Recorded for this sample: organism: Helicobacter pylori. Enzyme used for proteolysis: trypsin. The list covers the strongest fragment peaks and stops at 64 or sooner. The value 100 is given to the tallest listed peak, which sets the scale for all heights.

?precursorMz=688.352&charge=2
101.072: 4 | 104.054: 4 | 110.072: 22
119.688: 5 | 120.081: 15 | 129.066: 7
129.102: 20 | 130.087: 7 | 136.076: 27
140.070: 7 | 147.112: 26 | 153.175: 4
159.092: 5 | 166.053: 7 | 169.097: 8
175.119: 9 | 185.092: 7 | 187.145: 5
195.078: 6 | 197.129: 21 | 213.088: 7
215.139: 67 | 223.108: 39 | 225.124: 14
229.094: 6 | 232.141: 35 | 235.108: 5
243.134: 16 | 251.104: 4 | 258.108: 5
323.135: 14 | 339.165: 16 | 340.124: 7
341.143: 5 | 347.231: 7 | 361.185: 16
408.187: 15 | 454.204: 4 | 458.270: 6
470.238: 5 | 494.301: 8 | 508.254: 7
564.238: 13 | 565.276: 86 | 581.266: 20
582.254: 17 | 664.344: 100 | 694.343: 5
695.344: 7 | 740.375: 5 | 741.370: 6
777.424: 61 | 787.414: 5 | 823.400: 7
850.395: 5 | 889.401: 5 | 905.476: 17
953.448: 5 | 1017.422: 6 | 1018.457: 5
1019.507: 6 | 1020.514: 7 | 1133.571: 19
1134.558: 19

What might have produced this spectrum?
EINNQIVGFEGR [high]

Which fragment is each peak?
101.072 imm. Q, 120.081 imm. F, 175.119 y1, 215.139 a2, 225.124 b2-H2O, 229.094 internal NN, 232.141 y2, 243.134 b2, 339.165 b3-H2O, 361.185 y3, 470.238 internal INNQ, 508.254 y4, 565.276 y5, 581.266 b5-H2O, 582.254 b5-NH3, 664.344 y6, 694.343 b6-H2O, 695.344 b6-NH3, 777.424 y7, 905.476 y8, 1133.571 y10

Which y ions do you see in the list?
y1, y2, y3, y4, y5, y6, y7, y8 and y10.